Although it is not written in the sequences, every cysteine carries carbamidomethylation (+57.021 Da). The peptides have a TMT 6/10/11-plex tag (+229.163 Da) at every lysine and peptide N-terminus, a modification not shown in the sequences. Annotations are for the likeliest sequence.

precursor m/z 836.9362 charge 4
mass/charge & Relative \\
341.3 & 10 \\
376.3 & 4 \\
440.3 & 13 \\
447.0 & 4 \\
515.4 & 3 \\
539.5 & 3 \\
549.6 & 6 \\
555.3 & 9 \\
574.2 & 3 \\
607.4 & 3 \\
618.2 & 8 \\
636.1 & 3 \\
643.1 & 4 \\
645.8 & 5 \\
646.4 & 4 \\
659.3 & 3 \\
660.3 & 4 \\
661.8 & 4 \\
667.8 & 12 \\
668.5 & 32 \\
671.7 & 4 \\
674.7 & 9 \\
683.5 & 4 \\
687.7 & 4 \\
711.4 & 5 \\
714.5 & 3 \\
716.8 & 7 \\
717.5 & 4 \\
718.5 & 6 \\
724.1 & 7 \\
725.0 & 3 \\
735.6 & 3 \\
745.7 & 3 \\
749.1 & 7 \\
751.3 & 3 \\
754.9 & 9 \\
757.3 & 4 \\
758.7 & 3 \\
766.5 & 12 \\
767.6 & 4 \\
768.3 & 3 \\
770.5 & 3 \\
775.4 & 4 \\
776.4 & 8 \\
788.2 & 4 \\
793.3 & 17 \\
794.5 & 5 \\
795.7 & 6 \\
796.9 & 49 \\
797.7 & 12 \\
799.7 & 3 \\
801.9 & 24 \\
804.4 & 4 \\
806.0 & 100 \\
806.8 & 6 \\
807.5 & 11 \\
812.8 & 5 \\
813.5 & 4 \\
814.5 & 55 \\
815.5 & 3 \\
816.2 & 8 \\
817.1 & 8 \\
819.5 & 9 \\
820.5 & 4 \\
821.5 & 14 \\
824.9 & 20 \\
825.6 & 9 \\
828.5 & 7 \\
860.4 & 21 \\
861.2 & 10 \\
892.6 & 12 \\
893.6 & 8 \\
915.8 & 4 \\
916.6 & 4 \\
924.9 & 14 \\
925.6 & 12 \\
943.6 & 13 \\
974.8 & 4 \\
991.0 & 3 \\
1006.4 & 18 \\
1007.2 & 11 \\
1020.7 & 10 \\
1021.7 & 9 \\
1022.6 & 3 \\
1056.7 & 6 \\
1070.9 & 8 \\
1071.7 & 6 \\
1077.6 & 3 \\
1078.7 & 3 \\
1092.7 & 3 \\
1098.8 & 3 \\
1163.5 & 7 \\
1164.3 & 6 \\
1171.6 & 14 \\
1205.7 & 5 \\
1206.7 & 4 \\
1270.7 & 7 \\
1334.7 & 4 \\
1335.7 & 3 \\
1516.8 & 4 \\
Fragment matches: 376.3 = y1 | 660.3 = y3 | 674.7 = y9++ | 824.9 = y13++ | 860.4 = y14++ | 924.9 = y15++ | 1006.4 = y16++ | 515.4 = b3 | 646.4 = b4 | 793.3 = b5 | 892.6 = b6 | 1020.7 = b7 | 1077.6 = b8 | 1205.7 = b9 | 1334.7 = b10 | 893.6 = b6 iso1 | 1078.7 = b8 iso1 | 1206.7 = b9 iso1 | 1335.7 = b10 iso1
Top candidate: LATMM(ox)VQGQEYEAGGSVIHPLNLHM(ox)K 75%; LATM(ox)MVQGQEYEAGGSVIHPLNLHM(ox)K 20%
Same sequence; the site is what is uncertain.
Protein: Prenylcysteine oxidase 1 (PCYOX1, Q9UHG3)
Residues: 75-100
Neutral mass: 3343.716 Da

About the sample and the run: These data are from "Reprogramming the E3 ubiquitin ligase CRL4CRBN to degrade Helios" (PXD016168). Sample origin: Homo sapiens. Sample conditions: run type: fraction series; strain: Jurkat; material: cells; health: T-cell acute lymphoblastic leukemia cell line; time: 4 hours; tmt channels: vehicle (DMSO) x3, ALV1 1 µM, ALV2 1 µM; fraction: 12. Peptides were generated by digestion with trypsin. Precursors were fragmented using CID; instrument: Orbitrap Fusion Lumos. Fragments were measured at unit resolution, so match them within 0.5 m/z.